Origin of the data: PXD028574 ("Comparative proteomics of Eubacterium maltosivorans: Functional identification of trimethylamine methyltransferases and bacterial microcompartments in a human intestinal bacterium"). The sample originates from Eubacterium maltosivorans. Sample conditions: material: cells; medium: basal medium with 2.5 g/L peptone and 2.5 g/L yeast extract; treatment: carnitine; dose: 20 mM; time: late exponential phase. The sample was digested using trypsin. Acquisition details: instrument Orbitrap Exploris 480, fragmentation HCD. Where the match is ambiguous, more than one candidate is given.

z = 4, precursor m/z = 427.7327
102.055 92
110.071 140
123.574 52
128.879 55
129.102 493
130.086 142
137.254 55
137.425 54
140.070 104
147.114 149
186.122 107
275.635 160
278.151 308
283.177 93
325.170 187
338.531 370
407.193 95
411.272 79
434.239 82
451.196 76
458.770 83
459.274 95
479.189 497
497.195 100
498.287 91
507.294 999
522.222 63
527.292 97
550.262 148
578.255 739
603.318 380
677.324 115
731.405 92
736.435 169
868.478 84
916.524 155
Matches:
1) ETEHVVPGKKPVEMK	high, 99%
Chemical formula: C75H126N20O23S
Theoretical neutral mass: 1706.9025 Da
Precursor mass error: -0.5 ppm
Share of listed intensity explained: 80%
Bond coverage: 8 of 14
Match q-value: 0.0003
Source protein: Propanediol dehydratase medium subunit PduD (pduD, A0A4P9C8G2)
Residues: 205-219
Taxon: Eubacterium maltosivorans
Ion assignments:
102.055 92 a1+
110.071 140 immonium H
123.574 52 unknown
128.879 55 unknown
129.102 493 y1-H2O+
130.086 142 y1-NH3+
137.254 55 unknown
137.425 54 unknown
140.070 104 unknown
147.114 149 y1+
186.122 107 GK internal
275.635 160 unknown
278.151 308 y2+
283.177 93 PGK internal
325.170 187 unknown
338.531 370 y9+++
407.193 95 y3+
411.272 79 PGKK internal
434.239 82 unknown
451.196 76 unknown
458.770 83 y8++
459.274 95 y8++ 13C
479.189 497 b4-H2O+
497.195 100 b4+
498.287 91 y9-H2O++
507.294 999 y9++
522.222 63 unknown
527.292 97 unknown
550.262 148 unknown
578.255 739 b5-H2O+
603.318 380 y5+
677.324 115 b6-H2O+
731.405 92 y6+
736.435 169 unknown
868.478 84 unknown
916.524 155 y8+